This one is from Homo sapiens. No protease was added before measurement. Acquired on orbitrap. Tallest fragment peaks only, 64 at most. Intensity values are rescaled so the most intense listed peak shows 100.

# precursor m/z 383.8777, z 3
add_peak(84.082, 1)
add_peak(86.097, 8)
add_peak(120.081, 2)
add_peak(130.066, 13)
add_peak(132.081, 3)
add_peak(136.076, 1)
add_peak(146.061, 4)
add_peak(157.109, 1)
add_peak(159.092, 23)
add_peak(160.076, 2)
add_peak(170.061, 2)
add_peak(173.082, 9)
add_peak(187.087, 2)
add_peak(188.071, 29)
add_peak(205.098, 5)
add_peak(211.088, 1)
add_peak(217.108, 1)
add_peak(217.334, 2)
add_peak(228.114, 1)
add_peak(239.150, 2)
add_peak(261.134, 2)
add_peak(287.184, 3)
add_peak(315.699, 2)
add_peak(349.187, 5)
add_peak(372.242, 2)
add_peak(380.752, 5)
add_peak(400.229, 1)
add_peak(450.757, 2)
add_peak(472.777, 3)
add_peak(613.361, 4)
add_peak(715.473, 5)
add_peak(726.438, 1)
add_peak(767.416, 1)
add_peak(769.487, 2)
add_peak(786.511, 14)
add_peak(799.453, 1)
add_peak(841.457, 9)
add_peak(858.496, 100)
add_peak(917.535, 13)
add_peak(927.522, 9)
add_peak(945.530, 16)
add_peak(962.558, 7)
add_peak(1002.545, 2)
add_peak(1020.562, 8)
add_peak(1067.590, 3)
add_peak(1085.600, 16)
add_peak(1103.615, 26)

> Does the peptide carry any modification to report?
No, nothing to report.

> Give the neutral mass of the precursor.
The expression (m/z − 1.00728) × 3 evaluates to 1148.611 Da.

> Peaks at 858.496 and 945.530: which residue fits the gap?
The interval measures 87.034 and matches serine (S), residue mass 87.032.

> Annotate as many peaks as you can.
858.496 b7 | 159.092 immonium W | 945.530 b8 | 917.535 a8 | 841.457 b7-NH3 | 927.522 b8-H2O | 86.097 immonium L/I | 205.098 y1 | 613.361 b5-NH3 | 287.184 b4(2+) | 187.087 y1-H2O | 315.699 b5(2+) | 372.242 b6(2+) | 120.081 immonium F | 400.229 b3-NH3 | 726.438 b6-NH3

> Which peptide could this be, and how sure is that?
RLFRGLDSW
Conf.: secure, 99%